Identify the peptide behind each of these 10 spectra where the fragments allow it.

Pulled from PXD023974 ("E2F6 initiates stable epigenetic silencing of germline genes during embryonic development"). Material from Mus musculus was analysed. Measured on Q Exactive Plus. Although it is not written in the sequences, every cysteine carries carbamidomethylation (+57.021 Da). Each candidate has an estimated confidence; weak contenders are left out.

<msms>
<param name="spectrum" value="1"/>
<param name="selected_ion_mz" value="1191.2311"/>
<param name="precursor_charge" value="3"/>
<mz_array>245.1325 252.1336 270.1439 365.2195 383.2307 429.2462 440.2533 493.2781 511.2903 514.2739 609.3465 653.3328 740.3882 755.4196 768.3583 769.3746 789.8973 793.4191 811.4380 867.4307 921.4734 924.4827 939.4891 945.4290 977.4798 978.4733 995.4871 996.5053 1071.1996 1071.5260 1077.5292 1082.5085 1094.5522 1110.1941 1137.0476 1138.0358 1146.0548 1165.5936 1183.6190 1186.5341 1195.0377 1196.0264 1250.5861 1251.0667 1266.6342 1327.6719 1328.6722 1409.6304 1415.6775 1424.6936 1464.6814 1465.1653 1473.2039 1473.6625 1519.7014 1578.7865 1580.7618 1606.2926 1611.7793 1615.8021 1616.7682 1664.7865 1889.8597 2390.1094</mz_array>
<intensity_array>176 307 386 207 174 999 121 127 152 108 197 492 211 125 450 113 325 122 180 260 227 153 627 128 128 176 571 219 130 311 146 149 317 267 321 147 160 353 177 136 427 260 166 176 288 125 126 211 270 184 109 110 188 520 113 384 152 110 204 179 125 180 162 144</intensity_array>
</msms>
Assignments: nothing assigned
Putative peptide: unassigned

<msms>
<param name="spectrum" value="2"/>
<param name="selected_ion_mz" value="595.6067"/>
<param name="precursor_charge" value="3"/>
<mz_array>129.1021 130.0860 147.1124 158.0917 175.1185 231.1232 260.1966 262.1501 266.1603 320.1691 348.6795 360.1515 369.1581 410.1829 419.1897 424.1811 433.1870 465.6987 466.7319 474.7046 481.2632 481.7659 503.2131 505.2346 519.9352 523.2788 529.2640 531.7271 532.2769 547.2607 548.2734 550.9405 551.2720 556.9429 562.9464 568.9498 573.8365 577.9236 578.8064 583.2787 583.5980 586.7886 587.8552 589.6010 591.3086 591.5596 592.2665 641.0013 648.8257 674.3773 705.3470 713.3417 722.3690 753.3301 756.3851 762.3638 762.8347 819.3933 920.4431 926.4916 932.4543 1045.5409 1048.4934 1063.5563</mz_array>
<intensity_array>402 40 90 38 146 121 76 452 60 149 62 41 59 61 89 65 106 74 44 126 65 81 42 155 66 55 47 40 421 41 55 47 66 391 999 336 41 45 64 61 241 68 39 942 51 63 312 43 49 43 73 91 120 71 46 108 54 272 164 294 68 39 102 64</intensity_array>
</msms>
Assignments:
- y1, 175.12
- y2, 262.15
- y5, 505.23
- y6, 592.27
- y7, 705.35
- y8, 762.36
- y9, 819.39
- y10, 920.44
- y12, 1048.49
- b5++, 369.16
- b7++, 433.19
- y1-NH3, 158.09
- b5-H3PO4++, 320.17
- b5-H2O++, 360.15
- b6-H3PO4++, 348.68
- b7-H2O++, 424.18
- b8-H2O++, 474.70
- b9-H2O++, 503.21
- b10-H2O++, 531.73
- b14-H3PO4++, 648.83
- b15-H3PO4++, 713.34
- b15-H2O++, 753.33
- precursor-H3PO4+++, 562.95
- precursor-H2O+++, 589.60
Putative peptide: EQRRS[+79.9663]GATGGLSGGESR, probability 99%
Calculated mass: 1783.7963 Da
Matched intensity: 53%
Backbone bonds with an ion: 9 of 16
Order not shown by the fragments: E1-S5, G6-A7, G13-E15

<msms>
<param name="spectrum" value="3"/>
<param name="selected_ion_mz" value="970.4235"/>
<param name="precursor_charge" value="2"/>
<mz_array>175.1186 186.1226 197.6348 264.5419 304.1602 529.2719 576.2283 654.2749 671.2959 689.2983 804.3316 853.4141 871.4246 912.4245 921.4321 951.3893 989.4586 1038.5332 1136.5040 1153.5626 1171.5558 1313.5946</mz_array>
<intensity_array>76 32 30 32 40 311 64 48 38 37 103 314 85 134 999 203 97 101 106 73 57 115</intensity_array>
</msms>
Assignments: nothing assigned
Putative peptide: none found

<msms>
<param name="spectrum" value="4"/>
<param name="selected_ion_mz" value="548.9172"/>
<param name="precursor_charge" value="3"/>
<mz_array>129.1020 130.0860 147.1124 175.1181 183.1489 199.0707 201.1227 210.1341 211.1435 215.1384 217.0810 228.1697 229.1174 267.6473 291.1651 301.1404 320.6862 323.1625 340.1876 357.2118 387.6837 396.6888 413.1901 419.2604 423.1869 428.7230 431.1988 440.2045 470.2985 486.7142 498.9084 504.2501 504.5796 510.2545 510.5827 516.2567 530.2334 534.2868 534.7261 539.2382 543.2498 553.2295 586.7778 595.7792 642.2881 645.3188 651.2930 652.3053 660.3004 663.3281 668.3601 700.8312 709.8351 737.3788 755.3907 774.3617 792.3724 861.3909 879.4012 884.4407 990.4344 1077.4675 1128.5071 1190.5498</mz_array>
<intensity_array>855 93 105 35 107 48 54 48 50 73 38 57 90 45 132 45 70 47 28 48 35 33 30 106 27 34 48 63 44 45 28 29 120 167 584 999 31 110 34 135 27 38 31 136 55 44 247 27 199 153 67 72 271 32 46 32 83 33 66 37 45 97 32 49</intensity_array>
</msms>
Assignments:
- y1, 147.11
- y3, 291.17
- y4, 419.26
- y4++, 210.13
- y5, 534.29
- y5++, 267.65
- y6, 663.33
- y7, 792.37
- y7++, 396.69
- y8, 879.40
- y8++, 440.20
- b2, 228.17
- b3, 357.21
- b4, 470.30
- y1-H2O, 129.10
- y1-NH3, 130.09
- y6-H2O, 645.32
- y6-H2O++, 323.16
- y7-H2O, 774.36
- y7-H2O++, 387.68
- y8-H2O, 861.39
- y8-H2O++, 431.20
- y9-H2O, 990.43
- y10-H3PO4, 1077.47
- y10-H3PO4++, 539.24
- y11-H3PO4, 1190.55
- y11-H3PO4++, 595.78
- y12-H3PO4++, 660.30
- y13-H3PO4++, 709.84
- b2-NH3, 211.14
- b3-NH3, 340.19
- b6-H3PO4, 668.36
- b7-H3PO4, 755.39
- b8-H3PO4, 884.44
- b10-H3PO4, 1128.51
- b13-H3PO4++, 700.83
- precursor-H3PO4+++, 516.26
- int. ES-H2O, 199.07
- int. VE-CO, 201.12
- int. ES, 217.08
- int. VE, 229.12
Putative peptide: KVELS[+79.9663]ESEEDKGSK, probability 90%; KVELSES[+79.9663]EEDKGSK, probability 5%
These differ only in where the modification sits.
Calculated mass: 1643.7291 Da
Matched intensity: 71%
Backbone bonds with an ion: 10 of 13
Order not shown by the fragments: K1-V2, S5-E6, G12-S13

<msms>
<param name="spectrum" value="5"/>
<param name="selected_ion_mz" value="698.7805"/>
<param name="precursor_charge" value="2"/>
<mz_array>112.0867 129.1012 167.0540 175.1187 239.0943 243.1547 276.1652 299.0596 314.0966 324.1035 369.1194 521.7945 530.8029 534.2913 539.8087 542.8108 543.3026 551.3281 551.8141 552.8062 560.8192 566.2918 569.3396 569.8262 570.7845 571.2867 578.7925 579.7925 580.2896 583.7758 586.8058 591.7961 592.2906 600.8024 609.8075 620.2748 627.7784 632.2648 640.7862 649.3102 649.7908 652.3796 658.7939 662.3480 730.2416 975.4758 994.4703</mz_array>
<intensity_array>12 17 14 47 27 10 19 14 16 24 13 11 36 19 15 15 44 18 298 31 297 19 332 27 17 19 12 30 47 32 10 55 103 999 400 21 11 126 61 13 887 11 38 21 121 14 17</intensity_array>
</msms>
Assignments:
- y1, 175.12
- y2, 276.17
- y5, 569.34
- b2, 324.10
- y5-H2O, 551.33
- y6-H3PO4, 652.38
- y8-H3PO4, 975.48
- y9-H3PO4++, 566.29
- b5-H3PO4, 730.24
- precursor-H3PO4++, 649.79
- imm(R-NH3), 112.09
Putative peptide: S[+79.9663]RS[+79.9663]RT[+79.9663]PPVTR, probability 98%
Calculated mass: 1395.5462 Da
Matched intensity: 34%
Backbone bonds with an ion: 4 of 9
Order not shown by the fragments: S1-R2, S3-T5, P6-V8

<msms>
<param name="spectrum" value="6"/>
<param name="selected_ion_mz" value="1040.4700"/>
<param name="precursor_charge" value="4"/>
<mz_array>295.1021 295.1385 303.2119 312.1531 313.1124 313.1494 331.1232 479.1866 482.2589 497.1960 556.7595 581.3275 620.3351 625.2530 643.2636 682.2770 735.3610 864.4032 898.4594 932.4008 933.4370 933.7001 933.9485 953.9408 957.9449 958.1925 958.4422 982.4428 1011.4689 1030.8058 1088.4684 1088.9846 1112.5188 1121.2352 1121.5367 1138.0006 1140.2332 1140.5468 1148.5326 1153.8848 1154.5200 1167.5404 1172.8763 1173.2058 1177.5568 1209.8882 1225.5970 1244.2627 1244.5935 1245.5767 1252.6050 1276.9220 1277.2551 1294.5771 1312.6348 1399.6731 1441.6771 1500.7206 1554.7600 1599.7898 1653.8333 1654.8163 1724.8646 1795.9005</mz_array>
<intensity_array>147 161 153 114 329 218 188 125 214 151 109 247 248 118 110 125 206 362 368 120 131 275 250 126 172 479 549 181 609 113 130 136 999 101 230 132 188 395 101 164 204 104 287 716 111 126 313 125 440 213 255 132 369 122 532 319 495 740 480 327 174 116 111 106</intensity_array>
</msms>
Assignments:
- y2, 303.21
- y5, 620.34
- y6, 735.36
- y7, 864.40
- y8, 1011.47
- y9, 1112.52
- y9++, 556.76
- y10, 1225.60
- y11, 1312.63
- y12, 1441.68
- y13, 1554.76
- y14, 1653.83
- y15, 1724.86
- y16, 1795.90
- y16++, 898.46
- y30+++, 1172.88
- y33+++, 1276.92
- y33++++, 957.94
- b3, 331.12
- b6, 643.26
- b3-H2O, 313.11
- b5-H2O, 497.20
- b6-H2O, 625.25
- b7-H2O, 682.28
- b12-H3PO4, 1294.58
- int. PSQ-H2O, 295.14
- int. PSQ, 313.15
- y33++++ M+1, 958.19
- y33++++ M+2, 958.44
- y30+++ M+1, 1173.21
- y33+++ M+1, 1277.26
- y14 M+1, 1654.82
Putative peptide: ESNPSQGPS[+79.9663]WLEENSRDQELAAVLESLTFEDTSEKR, probability 80%; ESNPSQGPSWLEENS[+79.9663]RDQELAAVLESLTFEDTSEKR, probability 10%; ESNPS[+79.9663]QGPSWLEENSRDQELAAVLESLTFEDTSEKR, probability 5%
These differ only in where the modification sits.

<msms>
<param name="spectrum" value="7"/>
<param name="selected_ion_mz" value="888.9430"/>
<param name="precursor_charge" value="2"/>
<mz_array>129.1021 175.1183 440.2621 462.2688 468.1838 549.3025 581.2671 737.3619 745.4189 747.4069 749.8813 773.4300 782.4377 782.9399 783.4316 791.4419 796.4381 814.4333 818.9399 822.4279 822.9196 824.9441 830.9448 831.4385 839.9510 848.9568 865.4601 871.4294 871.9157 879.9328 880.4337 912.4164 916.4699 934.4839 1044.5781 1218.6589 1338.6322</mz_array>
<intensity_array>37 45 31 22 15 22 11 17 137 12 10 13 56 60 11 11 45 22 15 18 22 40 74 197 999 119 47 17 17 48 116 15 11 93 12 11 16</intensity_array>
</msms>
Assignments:
- y1, 175.12
- y4, 462.27
- y5, 549.30
- y7, 745.42
- y8, 912.42
- y14++, 831.44
- b4, 468.18
- b5, 581.27
- b6, 737.36
- b7, 865.46
- y8-H3PO4, 814.43
- y14-H3PO4++, 782.44
- y14-H2O++, 822.43
- y14-NH3++, 822.92
- b8-H3PO4, 934.48
- precursor-H3PO4++, 839.95
- precursor-H2O++, 879.93
- precursor-NH3++, 880.43
- y14-H3PO4++ M+1, 782.94
- y14-H3PO4++ M+2, 783.43
Putative peptide: DSQHIRKS[+79.9663]PVSSSLR, probability 99%
Calculated mass: 1775.8680 Da
Matched intensity: 80%
Backbone bonds with an ion: 9 of 14
Order not shown by the fragments: S2-H4, P9-V10, S12-L14

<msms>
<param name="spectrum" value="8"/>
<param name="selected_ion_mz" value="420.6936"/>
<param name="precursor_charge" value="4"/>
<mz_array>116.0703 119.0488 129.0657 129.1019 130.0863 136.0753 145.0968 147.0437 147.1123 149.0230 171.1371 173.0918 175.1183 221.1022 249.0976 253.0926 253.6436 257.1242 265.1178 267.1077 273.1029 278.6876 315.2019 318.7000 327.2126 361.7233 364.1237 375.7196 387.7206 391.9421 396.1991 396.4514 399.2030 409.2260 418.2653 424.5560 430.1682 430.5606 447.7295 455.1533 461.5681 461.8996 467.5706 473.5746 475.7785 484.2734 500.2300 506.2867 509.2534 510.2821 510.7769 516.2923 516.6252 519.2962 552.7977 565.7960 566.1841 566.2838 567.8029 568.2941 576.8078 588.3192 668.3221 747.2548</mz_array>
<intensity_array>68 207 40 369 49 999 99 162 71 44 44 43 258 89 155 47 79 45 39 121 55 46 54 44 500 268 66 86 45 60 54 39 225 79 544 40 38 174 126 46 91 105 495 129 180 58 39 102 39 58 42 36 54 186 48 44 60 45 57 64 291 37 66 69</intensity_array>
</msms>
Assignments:
- y1, 175.12
- y4++, 278.69
- y5++, 327.21
- b3, 430.17
- b4++, 273.10
- b6, 747.25
- y5-NH3++, 318.70
- y6-H3PO4++, 361.72
- y7-H3PO4++, 418.27
- y8-H3PO4++, 475.78
- y9-H3PO4++, 519.30
- y10-H3PO4++, 576.81
- a2, 265.12
- precursor-H3PO4++++, 396.20
- int. EH-H2O, 249.10
- int. HD, 253.09
- int. EH, 267.11
- int. HDSD, 455.15
- imm(Y), 136.08
- precursor-H3PO4++++ M+1, 396.45
Putative peptide: YEHDSDLS[+79.9663]PPRKR, probability 99%
Calculated mass: 1678.7464 Da
Matched intensity: 50%
Backbone bonds with an ion: 6 of 12
Order not shown by the fragments: Y1-H3, S5-D6, L7-S8, P10-K12

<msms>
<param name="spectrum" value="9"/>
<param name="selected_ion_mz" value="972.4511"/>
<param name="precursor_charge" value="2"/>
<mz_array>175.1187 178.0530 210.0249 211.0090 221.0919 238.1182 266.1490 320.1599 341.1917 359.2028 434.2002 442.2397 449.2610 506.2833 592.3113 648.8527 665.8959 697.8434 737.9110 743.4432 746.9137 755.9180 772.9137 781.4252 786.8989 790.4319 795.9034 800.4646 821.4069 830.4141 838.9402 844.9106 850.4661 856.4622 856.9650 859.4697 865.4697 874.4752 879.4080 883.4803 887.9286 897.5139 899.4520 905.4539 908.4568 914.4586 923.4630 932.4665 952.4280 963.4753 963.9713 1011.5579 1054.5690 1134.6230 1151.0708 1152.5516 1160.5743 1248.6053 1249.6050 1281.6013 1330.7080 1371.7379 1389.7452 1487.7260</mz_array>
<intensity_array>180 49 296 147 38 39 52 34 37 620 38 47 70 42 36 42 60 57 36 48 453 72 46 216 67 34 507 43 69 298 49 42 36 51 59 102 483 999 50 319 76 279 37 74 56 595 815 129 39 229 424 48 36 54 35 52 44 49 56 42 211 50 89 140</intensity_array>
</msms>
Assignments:
- y1, 175.12
- y3, 359.20
- y7, 952.43
- y9, 1152.55
- y10, 1281.60
- y11++, 697.84
- y13++, 795.90
- y14++, 879.41
- b11, 1248.61
- y3-H2O, 341.19
- y4-H3PO4, 442.24
- y9-H3PO4, 1054.57
- y10-H3PO4++, 592.31
- y11-H3PO4++, 648.85
- y13-H3PO4++, 746.91
- y13-H2O++, 786.90
- y14-H3PO4++, 830.41
- b13-H3PO4, 1487.73
- precursor-H3PO4++, 923.46
- b11 M+1, 1249.61
Putative peptide: VSS[+79.9663]PVLETVQQRT[+79.9663]PSR, probability 98%
Calculated mass: 1942.8915 Da
Matched intensity: 38%
Backbone bonds with an ion: 9 of 15
Order not shown by the fragments: V1-S2, P4-V5, T8-V9, R12-T13, P14-S15

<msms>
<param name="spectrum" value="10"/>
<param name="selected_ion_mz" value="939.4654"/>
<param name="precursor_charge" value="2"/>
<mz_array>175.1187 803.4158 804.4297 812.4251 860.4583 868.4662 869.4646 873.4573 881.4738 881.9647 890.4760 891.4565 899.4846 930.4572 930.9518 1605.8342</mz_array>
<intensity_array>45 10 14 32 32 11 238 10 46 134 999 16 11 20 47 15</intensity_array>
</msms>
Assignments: nothing assigned
Putative peptide: unidentified